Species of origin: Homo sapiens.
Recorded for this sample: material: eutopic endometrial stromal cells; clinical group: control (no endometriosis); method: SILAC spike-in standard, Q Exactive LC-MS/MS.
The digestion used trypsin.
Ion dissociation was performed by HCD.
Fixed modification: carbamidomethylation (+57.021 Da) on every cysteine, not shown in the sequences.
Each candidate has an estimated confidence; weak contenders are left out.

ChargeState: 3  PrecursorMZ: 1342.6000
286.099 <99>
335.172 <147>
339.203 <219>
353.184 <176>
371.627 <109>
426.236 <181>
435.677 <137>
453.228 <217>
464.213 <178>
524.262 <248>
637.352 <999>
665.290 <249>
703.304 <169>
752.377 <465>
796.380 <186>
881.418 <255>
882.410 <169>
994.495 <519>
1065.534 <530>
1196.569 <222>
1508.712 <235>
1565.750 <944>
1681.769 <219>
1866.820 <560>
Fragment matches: 453.228 y3 +MFR | 524.262 y4 +A | 637.352 y5 +L | 752.377 y6 +D | 881.418 y7 +E | 994.495 y8 +L | 1065.534 y9 +A | 1196.569 y10 +M | 1508.712 y13 +PSQ | 1565.750 y14 +G | 1866.820 y17 +GED
Candidate: (ac)-M(ox)AAISESNINLCGSHCGVSIGEDGPSQMALEDLAMFR [0.90]
Elemental formula: C165H265N47O60S5
Error: +1.2 ppm
Matched intensity: 70%
Protein: Transketolase (TKT, P29401)
Protein positions: 402-438
Organism: Homo sapiens
Measured neutral mass: 4024.778 Da
Order taken from the database: M1-I20, G21-D23, P25-Q27, M35-R37